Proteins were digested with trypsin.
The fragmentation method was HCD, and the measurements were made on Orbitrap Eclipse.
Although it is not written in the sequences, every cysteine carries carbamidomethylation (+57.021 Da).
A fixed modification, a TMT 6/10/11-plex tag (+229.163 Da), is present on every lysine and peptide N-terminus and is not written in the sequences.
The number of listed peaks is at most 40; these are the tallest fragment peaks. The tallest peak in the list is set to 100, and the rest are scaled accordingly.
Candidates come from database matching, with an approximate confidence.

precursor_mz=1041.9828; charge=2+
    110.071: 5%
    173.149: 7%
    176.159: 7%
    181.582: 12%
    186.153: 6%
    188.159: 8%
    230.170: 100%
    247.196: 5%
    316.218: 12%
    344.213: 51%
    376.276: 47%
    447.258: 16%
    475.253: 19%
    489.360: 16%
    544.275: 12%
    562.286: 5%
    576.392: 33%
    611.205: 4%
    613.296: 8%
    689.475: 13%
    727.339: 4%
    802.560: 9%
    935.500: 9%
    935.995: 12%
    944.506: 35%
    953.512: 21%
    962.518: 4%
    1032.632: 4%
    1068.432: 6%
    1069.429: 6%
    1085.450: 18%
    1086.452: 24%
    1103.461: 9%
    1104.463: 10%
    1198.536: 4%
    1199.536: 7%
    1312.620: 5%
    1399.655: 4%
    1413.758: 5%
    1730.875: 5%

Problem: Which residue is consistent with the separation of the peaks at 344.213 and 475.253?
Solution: Taking the difference yields 131.040, in agreement with methionine (M), residue mass 131.040.

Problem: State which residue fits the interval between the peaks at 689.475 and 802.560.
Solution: Observed difference: 113.085. Matching residue: leucine or isoleucine (L/I). Residue mass: 113.084.

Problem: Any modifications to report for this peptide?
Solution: Yes, the peptide carries phosphorylation on S3 and phosphorylation on S4.

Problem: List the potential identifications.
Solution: NMS(+79.97)S(+79.97)NENDIISLK, 0.99

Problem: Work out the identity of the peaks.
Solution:
ion	m/z
tag ion	230.17
a1	316.22
b1	344.21
y1	376.28
a2	447.26
b2	475.25
y2	489.36
b3-H3PO4	544.28
y3	576.39
y4	689.48
y5	802.56

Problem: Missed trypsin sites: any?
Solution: None were missed.

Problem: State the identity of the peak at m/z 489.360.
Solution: It is y2 at m/z 489.360: the last 2 residues (LK), charge 1+.